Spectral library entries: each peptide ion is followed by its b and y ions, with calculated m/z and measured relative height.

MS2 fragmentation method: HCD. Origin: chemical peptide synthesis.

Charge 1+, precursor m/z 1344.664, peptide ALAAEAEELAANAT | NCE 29
  Peak: 185.128, Intensity: 0.04 = b2
  Peak: 256.166, Intensity: 0.11 = b3
  Peak: 327.203, Intensity: 0.11 = b4
  Peak: 376.183, Intensity: 0.01 = y4
  Peak: 447.220, Intensity: 0.01 = y5
  Peak: 456.245, Intensity: 0.32 = b5
  Peak: 527.282, Intensity: 0.32 = b6
  Peak: 560.304, Intensity: 0.03 = y6
  Peak: 656.325, Intensity: 0.41 = b7
  Peak: 689.346, Intensity: 0.02 = y7
  Peak: 785.368, Intensity: 1.00 = b8
  Peak: 898.452, Intensity: 0.52 = b9
  Peak: 969.489, Intensity: 0.35 = b10
  Peak: 1040.526, Intensity: 0.11 = b11
  Peak: 1154.569, Intensity: 0.04 = b12
  Peak: 1225.606, Intensity: 0.21 = b13

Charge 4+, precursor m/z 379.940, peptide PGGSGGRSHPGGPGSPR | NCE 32
  Peak: 155.081, Intensity: 0.31 = b2
  Peak: 175.119, Intensity: 0.07 = y1
  Peak: 212.103, Intensity: 0.22 = b3
  Peak: 257.143, Intensity: 0.24 = y5 2+
  Peak: 265.128, Intensity: 0.05 = b9 3+
  Peak: 272.172, Intensity: 0.10 = y2
  Peak: 285.653, Intensity: 0.03 = y6 2+
  Peak: 299.135, Intensity: 0.04 = b4
  Peak: 316.486, Intensity: 0.09 = b11 3+
  Peak: 328.659, Intensity: 0.02 = b8 2+
  Peak: 335.493, Intensity: 0.05 = b12 3+
  Peak: 356.156, Intensity: 0.02 = b5
  Peak: 359.204, Intensity: 0.07 = y3
  Peak: 362.690, Intensity: 0.48 = y8 2+
  Peak: 397.189, Intensity: 0.54 = b9 2+
  Peak: 416.225, Intensity: 0.42 = y4
  Peak: 454.892, Intensity: 0.04 = y15 3+
  Peak: 473.899, Intensity: 0.12 = y16 3+
  Peak: 474.226, Intensity: 0.11 = b11 2+
  Peak: 502.736, Intensity: 0.09 = b12 2+
  Peak: 513.278, Intensity: 0.38 = y5
  Peak: 569.279, Intensity: 0.02 = b7
  Peak: 570.299, Intensity: 0.53 = y6
  Peak: 609.808, Intensity: 0.04 = y13 2+
  Peak: 627.321, Intensity: 1.00 = y7
  Peak: 653.324, Intensity: 0.05 = y14 2+
  Peak: 656.311, Intensity: 0.04 = b8
  Peak: 724.374, Intensity: 0.16 = y8
  Peak: 793.370, Intensity: 0.08 = b9

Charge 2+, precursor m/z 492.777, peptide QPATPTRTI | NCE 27
  Peak: 233.150, Intensity: 0.02 = y2
  Peak: 294.179, Intensity: 0.16 = y5 2+
  Peak: 344.703, Intensity: 0.05 = y6 2+
  Peak: 389.251, Intensity: 0.02 = y3
  Peak: 427.230, Intensity: 0.11 = b8 2+
  Peak: 428.748, Intensity: 0.03 = y8 2+
  Peak: 490.298, Intensity: 0.04 = y4
  Peak: 587.351, Intensity: 1.00 = y5
  Peak: 688.399, Intensity: 0.07 = y6
  Peak: 759.436, Intensity: 0.21 = y7